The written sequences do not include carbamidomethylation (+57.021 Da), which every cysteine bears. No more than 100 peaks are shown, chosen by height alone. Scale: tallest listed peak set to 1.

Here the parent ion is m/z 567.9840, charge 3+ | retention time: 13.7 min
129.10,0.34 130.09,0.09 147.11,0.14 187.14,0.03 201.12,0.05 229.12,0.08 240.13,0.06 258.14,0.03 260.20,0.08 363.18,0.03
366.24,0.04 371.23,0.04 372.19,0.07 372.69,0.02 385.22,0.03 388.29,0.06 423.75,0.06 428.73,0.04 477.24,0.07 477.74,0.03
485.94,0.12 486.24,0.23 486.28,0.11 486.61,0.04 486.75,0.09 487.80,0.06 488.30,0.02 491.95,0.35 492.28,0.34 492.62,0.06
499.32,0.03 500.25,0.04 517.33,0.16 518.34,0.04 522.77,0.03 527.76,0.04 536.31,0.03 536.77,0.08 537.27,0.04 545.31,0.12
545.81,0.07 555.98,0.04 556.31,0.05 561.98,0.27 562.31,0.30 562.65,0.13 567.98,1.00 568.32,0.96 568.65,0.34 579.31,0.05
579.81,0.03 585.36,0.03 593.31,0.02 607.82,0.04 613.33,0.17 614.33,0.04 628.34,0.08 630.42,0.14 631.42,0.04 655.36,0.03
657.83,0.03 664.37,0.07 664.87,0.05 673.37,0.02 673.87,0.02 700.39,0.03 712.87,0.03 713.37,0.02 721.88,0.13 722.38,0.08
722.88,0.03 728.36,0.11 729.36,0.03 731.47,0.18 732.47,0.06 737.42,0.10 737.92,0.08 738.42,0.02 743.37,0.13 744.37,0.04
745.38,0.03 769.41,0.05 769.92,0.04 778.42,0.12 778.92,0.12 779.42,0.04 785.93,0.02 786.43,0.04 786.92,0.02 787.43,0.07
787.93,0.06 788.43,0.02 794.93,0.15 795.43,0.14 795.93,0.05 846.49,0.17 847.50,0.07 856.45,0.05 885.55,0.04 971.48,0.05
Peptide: LDLRDDKDTIEKLK, 0.99
Molecular formula: C73H128N20O26 | Matched intensity: 86% | Bonds covered: 11 of 13 | Measured neutral mass: 1700.930 Da | Order taken from the database: L3-D5
Peak identities: precursor(3+) 567.98; precursor(3+)+i 568.32; y12(3+) 491.95; y12(3+)+i 492.28; y1-H2O 129.10; precursor(3+)+2i 568.65; precursor-H2O(3+)+i 562.31; precursor-H2O(3+) 561.98; b8(2+) 486.24; y6 731.47; y7 846.49; b5 613.33; y4 517.33; y13(2+) 794.93; y5 630.42; y1 147.11; y13(2+)+i 795.43; b12(2+) 721.88; precursor-H2O(3+)+2i 562.65; b13(2+) 778.42; y9(2+) 545.31; b13(2+)+i 778.92; b6 728.36; y12(2+) 737.42; b8(2+)+i 486.75; y1-NH3 130.09; b12(2+)+i 722.38; y2 260.20; b9(2+) 536.77; y12(2+)+i 737.92; b2 229.12; y7+i 847.50; y9(2+)+i 545.81; b8-H2O(2+) 477.24; y3 388.29; EK-H2O internal 240.13; y8(2+) 487.80; y12(3+)+2i 492.62; y6+i 732.47; y7(2+) 423.75; b8 971.48; b7 856.45; a2 201.12; b13-H2O(2+) 769.41; y13(2+)+2i 795.93; IEK internal 371.23; b7(2+) 428.73; b13-H2O(2+)+i 769.92; b5+i 614.33; y4+i 518.34; y13-NH3(2+) 786.43; DLRD internal 500.25; b9-H2O(2+) 527.76; b9(2+)+i 537.27; b13(2+)+2i 779.42; y5+i 631.42; y6(2+) 366.24; DLR internal 385.22; b6+i 729.36; y4-H2O 499.32; b12(2+)+2i 722.88; b11(2+) 657.83; b8-H2O(2+)+i 477.74; EK internal 258.14; b12-H2O(2+) 712.87; y9-H2O(2+) 536.31; b10(2+) 593.31; y13-H2O(2+) 785.93; y13-NH3(2+)+i 786.92; y8(2+)+i 488.30; y12(2+)+2i 738.42; b12-H2O(2+)+i 713.37

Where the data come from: Material from Homo sapiens was analysed. Sample details: clinical group: histologically normal; time: fetal; material: ovary; extract: basic reversed-phase peptide fractionation; method: basic reversed-phase fractionation, LTQ Orbitrap Velos; fraction: 13. The peptides result from digestion with trypsin. MS2 fragmentation method: HCD.